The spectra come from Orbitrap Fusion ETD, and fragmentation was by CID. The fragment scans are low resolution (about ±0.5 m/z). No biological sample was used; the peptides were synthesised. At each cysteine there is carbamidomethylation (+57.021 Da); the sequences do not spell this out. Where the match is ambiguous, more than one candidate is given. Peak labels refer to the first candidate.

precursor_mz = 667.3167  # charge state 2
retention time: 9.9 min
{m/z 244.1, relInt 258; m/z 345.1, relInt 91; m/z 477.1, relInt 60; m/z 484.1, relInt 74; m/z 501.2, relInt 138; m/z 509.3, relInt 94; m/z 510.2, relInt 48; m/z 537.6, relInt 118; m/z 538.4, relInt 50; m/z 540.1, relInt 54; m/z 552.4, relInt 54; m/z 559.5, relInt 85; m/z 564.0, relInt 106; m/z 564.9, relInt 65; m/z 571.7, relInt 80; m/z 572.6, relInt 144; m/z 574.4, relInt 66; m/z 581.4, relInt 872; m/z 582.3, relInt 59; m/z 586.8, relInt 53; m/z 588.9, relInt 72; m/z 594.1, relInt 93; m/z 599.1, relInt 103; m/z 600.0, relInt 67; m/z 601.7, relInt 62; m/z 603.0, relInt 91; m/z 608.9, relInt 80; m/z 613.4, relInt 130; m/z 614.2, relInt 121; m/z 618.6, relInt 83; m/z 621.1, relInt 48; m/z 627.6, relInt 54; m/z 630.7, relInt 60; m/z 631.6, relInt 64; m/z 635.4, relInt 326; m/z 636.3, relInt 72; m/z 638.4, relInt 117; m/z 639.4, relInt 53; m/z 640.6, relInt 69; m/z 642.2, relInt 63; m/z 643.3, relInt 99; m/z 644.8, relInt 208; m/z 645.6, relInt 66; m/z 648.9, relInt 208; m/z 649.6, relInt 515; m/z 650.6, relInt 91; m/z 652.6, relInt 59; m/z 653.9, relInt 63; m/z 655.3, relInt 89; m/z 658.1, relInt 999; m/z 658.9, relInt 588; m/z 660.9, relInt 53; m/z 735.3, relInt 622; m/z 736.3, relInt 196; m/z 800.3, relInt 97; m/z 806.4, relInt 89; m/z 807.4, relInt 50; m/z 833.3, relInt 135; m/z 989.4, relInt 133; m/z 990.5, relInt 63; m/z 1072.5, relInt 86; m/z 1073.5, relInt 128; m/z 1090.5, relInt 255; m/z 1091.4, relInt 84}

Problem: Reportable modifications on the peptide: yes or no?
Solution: Nope.

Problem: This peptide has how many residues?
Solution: Number of residues: 13.

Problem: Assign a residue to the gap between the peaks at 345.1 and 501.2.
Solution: The separation is 156.1, consistent with arginine (R) at residue mass 156.1.

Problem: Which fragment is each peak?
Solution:
244.1: y2 +PQ
345.1: y3 +T
501.2: y4 +R
638.4: y5 +H
735.3: y6 +P
806.4: y7 +A
509.3: y9++ +PN
581.4: y11++ +SG
599.1: b7
833.3: b9 +PH
989.4: b10 +R
1090.5: b11 +T
1072.5: b11-H2O
1073.5: b11-NH3
658.1: prec-H2O++
639.4: y5 isotope
736.3: y6 isotope
807.4: y7 isotope
990.5: b10 isotope
1091.4: b11 isotope

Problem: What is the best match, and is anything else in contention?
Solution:
1. GDSGPNAPHRTPQ: high